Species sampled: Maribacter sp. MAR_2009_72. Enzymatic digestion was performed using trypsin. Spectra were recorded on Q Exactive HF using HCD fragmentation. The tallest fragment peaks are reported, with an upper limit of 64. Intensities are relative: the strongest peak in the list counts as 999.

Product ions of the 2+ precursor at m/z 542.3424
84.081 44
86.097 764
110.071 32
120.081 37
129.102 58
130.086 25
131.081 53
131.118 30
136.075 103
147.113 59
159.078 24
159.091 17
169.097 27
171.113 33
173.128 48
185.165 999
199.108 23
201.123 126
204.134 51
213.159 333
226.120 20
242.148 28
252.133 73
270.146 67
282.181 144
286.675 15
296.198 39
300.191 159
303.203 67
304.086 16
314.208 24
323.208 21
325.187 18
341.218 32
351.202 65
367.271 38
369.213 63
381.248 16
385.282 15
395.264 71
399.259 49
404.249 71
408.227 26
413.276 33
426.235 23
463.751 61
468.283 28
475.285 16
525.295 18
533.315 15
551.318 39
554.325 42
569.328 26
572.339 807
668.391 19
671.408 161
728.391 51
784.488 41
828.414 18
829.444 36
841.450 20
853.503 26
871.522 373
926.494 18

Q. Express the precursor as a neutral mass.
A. That works out to 1082.670 Da: (m/z − 1.00728) × 2.

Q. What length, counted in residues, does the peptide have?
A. Its length is 11 residues.

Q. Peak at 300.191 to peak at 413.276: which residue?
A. With a residue mass of 113.084, leucine or isoleucine (L/I) matches the gap of 113.085.

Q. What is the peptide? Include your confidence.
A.
1. VISLVPATVGK, 99%

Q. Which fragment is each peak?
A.
y(1): 147.11
y(2): 204.13
y(3): 303.20
y(4): 404.25
y(5): 475.29
y(6): 572.34
y(6)^2: 286.68
y(7): 671.41
y(8): 784.49
y(9): 871.52
b(2): 213.16
b(3): 300.19
b(4): 413.28
y(1)-H2O: 129.10
y(1)-NH3: 130.09
y(6)-H2O: 554.33
y(9)-H2O: 853.50
b(3)-H2O: 282.18
b(4)-H2O: 395.26
a(2): 185.17
a(4): 385.28
int(PA): 169.10
int(IS-CO): 173.13
int(IS): 201.12
int(PAT-H2O): 252.13
int(PAT): 270.15
int(ISL-H2O): 296.20
int(ISL): 314.21
int(VPAT): 369.21
int(LVPA): 381.25
int(PATVG): 426.24
imm. K-NH3: 84.08
imm. L/I: 86.10

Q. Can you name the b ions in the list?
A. b2, b3 and b4.

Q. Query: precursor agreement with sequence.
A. Using the theoretical m/z of 542.3422, one obtains an error of +0.3 ppm.